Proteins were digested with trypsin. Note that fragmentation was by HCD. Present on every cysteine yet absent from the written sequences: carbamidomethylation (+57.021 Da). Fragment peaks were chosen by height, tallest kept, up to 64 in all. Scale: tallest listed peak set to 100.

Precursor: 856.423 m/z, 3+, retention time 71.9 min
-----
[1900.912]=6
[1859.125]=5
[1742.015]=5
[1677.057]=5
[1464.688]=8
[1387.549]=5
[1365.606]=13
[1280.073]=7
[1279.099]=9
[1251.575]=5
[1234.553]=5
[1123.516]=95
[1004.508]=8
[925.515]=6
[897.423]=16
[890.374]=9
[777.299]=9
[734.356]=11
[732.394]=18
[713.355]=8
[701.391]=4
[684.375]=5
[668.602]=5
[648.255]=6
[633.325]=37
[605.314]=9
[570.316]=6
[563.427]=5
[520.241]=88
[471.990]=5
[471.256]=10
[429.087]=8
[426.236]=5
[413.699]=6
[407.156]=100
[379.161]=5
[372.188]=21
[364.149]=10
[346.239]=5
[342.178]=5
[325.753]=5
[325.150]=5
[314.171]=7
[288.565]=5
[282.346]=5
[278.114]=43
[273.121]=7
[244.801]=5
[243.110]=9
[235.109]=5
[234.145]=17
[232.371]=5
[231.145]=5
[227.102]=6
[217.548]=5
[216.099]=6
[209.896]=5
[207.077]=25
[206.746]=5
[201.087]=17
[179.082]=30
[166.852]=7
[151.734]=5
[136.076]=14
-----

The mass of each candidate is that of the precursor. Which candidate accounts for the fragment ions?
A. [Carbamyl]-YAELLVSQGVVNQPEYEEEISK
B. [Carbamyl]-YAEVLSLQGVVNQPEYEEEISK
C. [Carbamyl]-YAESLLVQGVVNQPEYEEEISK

Choose A, [Carbamyl]-YAELLVSQGVVNQPEYEEEISK. Count the b and y ions that match: 15 for A, 12 for B and 12 for C.

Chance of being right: 99%
Matched peaks: 234.145 -> y2; 605.314 -> y5; 734.356 -> y6; 897.423 -> y7; 1123.516 -> y9; 1251.575 -> y10; 1365.606 -> y11; 1464.688 -> y12; 207.077 -> b1; 278.114 -> b2; 407.156 -> b3; 520.241 -> b4; 633.325 -> b5; 732.394 -> b6; 1004.508 -> b9; 1234.553 -> y10-NH3; 179.082 -> a1; 379.161 -> a3; 201.087 -> internal-AE; 216.099 -> internal-SQ; 227.102 -> internal-PE; 243.110 -> internal-NQ; 273.121 -> internal-SQG; 314.171 -> internal-AEL; 342.178 -> internal-VNQ; 372.188 -> internal-VSQG; 648.255 -> internal-PEYEE; 777.299 -> internal-PEYEEE; 136.076 -> immonium Y